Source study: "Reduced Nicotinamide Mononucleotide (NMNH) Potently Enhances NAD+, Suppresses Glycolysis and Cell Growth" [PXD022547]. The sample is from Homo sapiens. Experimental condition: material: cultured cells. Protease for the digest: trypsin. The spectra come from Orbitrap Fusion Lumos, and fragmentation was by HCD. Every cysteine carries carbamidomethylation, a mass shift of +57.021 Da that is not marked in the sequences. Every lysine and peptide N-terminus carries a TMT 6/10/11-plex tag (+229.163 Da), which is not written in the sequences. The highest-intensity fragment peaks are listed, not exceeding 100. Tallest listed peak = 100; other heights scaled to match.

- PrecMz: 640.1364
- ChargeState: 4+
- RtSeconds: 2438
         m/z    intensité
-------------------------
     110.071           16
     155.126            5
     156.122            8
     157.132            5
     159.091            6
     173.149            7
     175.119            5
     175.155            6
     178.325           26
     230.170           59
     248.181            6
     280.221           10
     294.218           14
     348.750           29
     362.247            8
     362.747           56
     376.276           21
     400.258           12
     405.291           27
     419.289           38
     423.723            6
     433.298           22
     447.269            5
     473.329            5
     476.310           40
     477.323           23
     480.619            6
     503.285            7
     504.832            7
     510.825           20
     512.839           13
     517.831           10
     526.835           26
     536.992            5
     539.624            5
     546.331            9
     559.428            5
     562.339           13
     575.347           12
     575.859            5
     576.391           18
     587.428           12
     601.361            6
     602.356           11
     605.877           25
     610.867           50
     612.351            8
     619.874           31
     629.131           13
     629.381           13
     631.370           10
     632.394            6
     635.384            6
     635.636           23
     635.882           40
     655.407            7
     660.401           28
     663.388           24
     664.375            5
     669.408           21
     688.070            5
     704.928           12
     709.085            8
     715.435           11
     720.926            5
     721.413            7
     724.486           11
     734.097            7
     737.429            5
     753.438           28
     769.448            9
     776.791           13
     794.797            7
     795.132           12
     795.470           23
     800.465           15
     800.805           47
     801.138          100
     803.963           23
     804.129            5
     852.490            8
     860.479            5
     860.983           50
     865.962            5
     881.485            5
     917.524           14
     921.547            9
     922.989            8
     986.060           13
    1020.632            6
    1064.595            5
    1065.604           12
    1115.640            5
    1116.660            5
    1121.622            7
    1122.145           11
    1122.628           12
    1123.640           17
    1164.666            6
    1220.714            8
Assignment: KHINTWVAEKTEGK
P(correct): 0.99
Mods: only the fixed ones
Chemical formula: C105[13C]16H197N25[15N]4O30
Monoisotopic mass: 2556.5199 Da
Precursor error: -1.3 ppm
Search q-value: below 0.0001
Source protein: Serpin B6 (SERPINB6, P35237)
Position in protein: 132-145
Taxon: Homo sapiens
Observed mass: 2556.516 Da
Order taken from the database: none
Marked peaks:
H immonium	110.071
W immonium	159.091
cleaved tag	230.170
b1++	294.218
b2++	362.747
y1	376.276
b3++	419.289
y2	433.298
b4++	476.310
y5++	510.825
b5-H2O++	517.831
b5++	526.835
a1	559.428
y3	562.339
y6++	575.347
b1	587.428
y7-NH3++	602.356
y7++	610.867
b6++	619.874
prec-H2O++++	635.636
prec-NH3++++	635.882
y8++	660.401
y4	663.388
b7++	669.408
b8++	704.928
b12+++	709.085
b2	724.486
y9++	753.438
b9++	769.448
y10++	803.963
y11++	860.983
y12++	917.524
y13++	986.060